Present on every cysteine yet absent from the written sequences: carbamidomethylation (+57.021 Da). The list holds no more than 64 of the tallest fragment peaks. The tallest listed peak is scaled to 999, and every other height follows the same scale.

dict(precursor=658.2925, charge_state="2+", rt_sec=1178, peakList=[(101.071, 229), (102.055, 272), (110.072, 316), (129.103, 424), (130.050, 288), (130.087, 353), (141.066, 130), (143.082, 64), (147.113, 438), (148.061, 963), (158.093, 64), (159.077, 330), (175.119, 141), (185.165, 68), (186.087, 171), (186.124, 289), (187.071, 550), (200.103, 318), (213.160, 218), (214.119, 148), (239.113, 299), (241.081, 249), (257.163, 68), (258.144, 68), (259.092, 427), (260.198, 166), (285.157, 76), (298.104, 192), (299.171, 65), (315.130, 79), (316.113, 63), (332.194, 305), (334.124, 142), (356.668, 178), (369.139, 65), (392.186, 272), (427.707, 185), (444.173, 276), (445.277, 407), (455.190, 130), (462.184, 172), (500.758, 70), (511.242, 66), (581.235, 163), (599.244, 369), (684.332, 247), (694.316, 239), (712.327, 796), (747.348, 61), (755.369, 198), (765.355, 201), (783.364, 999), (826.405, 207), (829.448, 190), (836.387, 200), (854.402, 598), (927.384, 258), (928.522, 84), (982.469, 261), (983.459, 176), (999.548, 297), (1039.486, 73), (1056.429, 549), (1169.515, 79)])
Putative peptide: HTTDSGLAAQGEE, 0.99
Precursor mass error: +1.3 ppm | Bond coverage: 9 of 12 | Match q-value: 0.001 | Termini: one end was not made by the enzyme | Order not fixed by the main ion series: H1-T2, T3-D4, S5-G6
What each peak is: y1 at 148.061 | y3 at 334.124 | y4 at 462.184 | b2 at 239.113 | b4 at 455.190 | b6 at 599.244 | b7 at 712.327 | b7^2 at 356.668 | b8 at 783.364 | b8^2 at 392.186 | b9 at 854.402 | b9^2 at 427.707 | b10 at 982.469 | b11 at 1039.486 | y1-H2O at 130.050 | y2-H2O at 259.092 | y3-H2O at 316.113 | y4-H2O at 444.173 | b6-H2O at 581.235 | b7-H2O at 694.316 | b8-H2O at 765.355 | b9-H2O at 836.387 | b11-H2O^2 at 511.242 | a7 at 684.332 | a8 at 755.369 | a9 at 826.405 | int. AA at 143.082 | int. QG-CO at 158.093 | int. GE-CO at 159.077 | int. QG at 186.087 | int. GE at 187.071 | int. AQ at 200.103 | int. SGL at 258.144 | int. QGE at 315.130 | imm(Q) at 101.071 | imm(E) at 102.055 | imm(H) at 110.072

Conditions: Species of origin: Bacillus amyloliquefaciens. Shotgun proteomic profiling of the secreted proteins of the biocontrol strain Bacillus amyloliquefaciens Ba168 to identify antimicrobial proteins active against apple blue mold (Penicillium expansum). A single culture supernatant protein sample was analysed; no comparative groups. Proteolysis: trypsin. Spectrometer: Q Exactive.